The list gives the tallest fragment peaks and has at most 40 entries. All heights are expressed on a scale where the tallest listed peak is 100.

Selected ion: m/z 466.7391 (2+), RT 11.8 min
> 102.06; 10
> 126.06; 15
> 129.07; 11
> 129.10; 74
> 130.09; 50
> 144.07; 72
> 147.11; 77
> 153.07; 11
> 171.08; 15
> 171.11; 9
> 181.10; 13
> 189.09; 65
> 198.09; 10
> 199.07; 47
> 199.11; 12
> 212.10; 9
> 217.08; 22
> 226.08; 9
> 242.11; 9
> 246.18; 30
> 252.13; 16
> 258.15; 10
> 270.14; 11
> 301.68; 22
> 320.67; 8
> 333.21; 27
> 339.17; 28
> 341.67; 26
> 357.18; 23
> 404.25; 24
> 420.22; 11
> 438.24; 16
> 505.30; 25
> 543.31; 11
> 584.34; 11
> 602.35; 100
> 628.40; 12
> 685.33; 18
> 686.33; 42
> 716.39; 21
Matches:
  DTNPTASVK, probability 0.99
Modifications: none
Precursor mass error: +2.8 ppm
Explained intensity: 68%
Source protein: Hexokinase HKDC1 (Hkdc1, Q91W97)
Position in protein: 54-62
Protein's organism: Mus musculus
Measured neutral mass: 931.464 Da
Order not shown by the fragments: D1-T2
Labelled peaks: 129.10 y1-H2O, 130.09 y1-NH3, 147.11 y1, 171.11 int PT-CO, 181.10 int PT-H2O, 189.09 a2, 199.07 b2-H2O, 199.11 int PT, 212.10 int NP, 217.08 b2, 246.18 y2, 252.13 int PTA-H2O, 258.15 int ASV, 270.14 int PTA, 301.68 y6++, 333.21 y3, 357.18 int PTAS, 404.25 y4, 505.30 y5, 584.34 y6-H2O, 602.35 y6, 716.39 y7

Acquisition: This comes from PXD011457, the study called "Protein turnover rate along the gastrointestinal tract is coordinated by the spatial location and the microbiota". The sample derives from Mus musculus. The sample: fraction: SAX fraction pH 11. Proteins were subjected to digestion with trypsin. These are HCD spectra.